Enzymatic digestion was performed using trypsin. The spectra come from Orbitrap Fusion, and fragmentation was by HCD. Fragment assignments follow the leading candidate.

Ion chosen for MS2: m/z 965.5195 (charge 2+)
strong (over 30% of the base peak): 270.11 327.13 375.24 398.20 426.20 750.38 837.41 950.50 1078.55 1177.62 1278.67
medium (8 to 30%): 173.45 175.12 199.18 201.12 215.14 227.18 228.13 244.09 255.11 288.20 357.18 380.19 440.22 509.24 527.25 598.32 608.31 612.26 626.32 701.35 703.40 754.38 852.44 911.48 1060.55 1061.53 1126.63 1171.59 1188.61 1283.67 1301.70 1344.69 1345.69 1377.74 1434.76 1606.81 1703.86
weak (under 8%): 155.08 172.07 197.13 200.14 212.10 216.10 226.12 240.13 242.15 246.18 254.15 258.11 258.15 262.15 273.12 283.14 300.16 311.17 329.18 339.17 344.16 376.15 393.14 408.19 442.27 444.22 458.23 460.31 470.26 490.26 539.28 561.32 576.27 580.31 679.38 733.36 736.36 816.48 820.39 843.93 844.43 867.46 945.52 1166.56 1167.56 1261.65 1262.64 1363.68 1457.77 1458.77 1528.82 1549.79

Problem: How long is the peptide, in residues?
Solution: 18 residues in total.

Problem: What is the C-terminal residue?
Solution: R (arginine).

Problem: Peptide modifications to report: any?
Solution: None to report.

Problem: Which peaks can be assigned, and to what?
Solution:
- int. PG, 155.08
- y_1, 175.12
- a_2, 199.18
- int. VQ-CO, 200.14
- int. VT, 201.12
- b_2, 227.18
- int. VQ, 228.13
- int. GVT-H2O, 240.13
- int. QI, 242.15
- int. GVT, 258.15
- y_2, 262.15
- int. PGD, 270.11
- int. TVQ-H2O, 311.17
- int. PGDG, 327.13
- int. TVQ, 329.18
- y_3, 375.24
- int. PYD, 376.15
- int. PGDGV, 426.20
- int. TVQI, 442.27
- y_4, 490.26
- int. PGDGVT, 527.25
- int. PYDLS, 576.27
- y_10-H2O++, 580.31
- y_6-NH3, 733.36
- y_6, 750.38
- y_7-NH3, 820.39
- y_7, 837.41
- y_16-NH3++, 843.93
- y_16-NH3++ isotope, 844.43
- y_16++, 852.44
- y_8, 950.50
- y_9-H2O, 1060.55
- y_9-NH3, 1061.53
- y_9, 1078.55
- y_10, 1177.62
- y_11-NH3, 1261.65
- y_11, 1278.67
- y_12, 1377.74
- y_13, 1434.76
- y_14, 1549.79
- y_15, 1606.81
- y_16, 1703.86

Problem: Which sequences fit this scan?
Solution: {"ILPGDGVTVQISPYDLSR": "secure"}

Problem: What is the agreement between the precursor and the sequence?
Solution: Compared with the calculated m/z (965.5176), the error amounts to +1.9 ppm.

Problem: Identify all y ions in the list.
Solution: y1, y2, y3, y4, y6, y7, y8, y9, y10, y11, y12, y13, y14, y15 and y16.

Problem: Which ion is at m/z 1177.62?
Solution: For m/z 1177.62, the assignment is y_10: the last 10 residues (VQISPYDLSR), charge 1+.